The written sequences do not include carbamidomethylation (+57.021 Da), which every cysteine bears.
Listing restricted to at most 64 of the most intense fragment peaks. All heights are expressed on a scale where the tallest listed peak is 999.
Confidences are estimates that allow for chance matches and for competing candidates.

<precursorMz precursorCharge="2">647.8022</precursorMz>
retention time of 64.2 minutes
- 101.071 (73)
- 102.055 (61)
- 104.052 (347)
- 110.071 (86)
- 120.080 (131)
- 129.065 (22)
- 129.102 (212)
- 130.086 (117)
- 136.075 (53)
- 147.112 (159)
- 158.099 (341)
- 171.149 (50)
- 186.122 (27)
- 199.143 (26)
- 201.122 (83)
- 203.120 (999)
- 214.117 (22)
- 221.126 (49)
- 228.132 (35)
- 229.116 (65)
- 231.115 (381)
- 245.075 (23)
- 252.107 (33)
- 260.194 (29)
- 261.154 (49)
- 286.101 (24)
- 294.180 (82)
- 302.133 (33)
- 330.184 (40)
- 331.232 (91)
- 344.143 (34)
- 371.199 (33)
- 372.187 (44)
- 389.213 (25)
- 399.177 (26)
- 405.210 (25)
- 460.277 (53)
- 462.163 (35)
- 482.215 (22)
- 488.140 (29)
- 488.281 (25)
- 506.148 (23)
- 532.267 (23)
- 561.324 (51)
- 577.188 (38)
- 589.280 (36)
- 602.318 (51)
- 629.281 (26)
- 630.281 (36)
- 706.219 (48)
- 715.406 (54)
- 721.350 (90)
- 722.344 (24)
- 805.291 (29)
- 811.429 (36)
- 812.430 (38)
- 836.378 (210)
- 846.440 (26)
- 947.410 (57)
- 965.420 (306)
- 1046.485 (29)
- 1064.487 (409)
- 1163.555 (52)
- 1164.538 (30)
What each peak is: {"y1": 147.11, "y2": 260.19, "y3": 331.23, "y4": 460.28, "y5": 561.32, "y6": 721.35, "y7": 836.38, "y8": 965.42, "y9": 1064.49, "y10": 1163.56, "b2": 231.12, "b3": 330.18, "y1-H2O": 129.10, "y1-NH3": 130.09, "y8-H2O": 947.41, "y9-H2O": 1046.49, "a2": 203.12, "int VV-CO": 171.15, "int VV": 199.14, "int VE-CO": 201.12, "int VE": 229.12, "int ED": 245.08, "int TEA": 302.13, "int VED": 344.14, "int CTEA": 462.16, "immonium E": 102.06, "immonium M": 104.05}
Peptide: MVVEDCTEALK (prob. 99%)
Mods: only the fixed ones; Bonds covered: 10 of 10

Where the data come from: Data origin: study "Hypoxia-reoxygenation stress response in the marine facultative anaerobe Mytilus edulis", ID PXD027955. The sample was sourced from Mytilus edulis. The sample: material: digestive gland mitochondria; extract: phosphoprotein enrichment; treatment: normoxic control. Peptides were generated by digestion with trypsin. MS/MS acquired on Q Exactive.